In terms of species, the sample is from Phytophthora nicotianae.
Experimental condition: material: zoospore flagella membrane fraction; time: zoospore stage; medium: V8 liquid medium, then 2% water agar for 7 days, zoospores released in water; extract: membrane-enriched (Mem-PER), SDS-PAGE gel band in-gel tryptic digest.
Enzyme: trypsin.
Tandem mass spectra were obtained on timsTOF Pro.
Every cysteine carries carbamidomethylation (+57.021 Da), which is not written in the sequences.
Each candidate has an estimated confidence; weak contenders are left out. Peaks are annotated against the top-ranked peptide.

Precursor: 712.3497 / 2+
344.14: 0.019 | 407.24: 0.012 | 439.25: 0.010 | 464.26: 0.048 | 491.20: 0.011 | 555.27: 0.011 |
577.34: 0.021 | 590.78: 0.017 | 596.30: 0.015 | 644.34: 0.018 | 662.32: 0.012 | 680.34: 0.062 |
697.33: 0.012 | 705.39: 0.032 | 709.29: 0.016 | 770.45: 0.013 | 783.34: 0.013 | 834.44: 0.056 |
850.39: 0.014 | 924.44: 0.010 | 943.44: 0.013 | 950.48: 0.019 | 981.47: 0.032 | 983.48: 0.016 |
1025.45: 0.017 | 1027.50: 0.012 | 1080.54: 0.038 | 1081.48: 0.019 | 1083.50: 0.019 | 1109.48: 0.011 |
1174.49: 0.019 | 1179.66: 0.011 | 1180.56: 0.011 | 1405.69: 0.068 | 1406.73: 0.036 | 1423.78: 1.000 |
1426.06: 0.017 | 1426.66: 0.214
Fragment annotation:
y(3)	407.24
y(4)	464.26
y(5)	577.34
y(6)	705.39
y(7)	834.44
y(8)	981.47
y(9)	1080.54
b(3)	344.14
y(10)-H2O(2+)	596.30
Likeliest peptide: VDEVM[+15.9949]EQLGLM[+15.9949]K
Confidence: fairly confident
Modified residues: oxidation on M5 and oxidation on M11
Molecular formula: C59H102N14O22S2
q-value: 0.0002
Observed mass: 1422.685 Da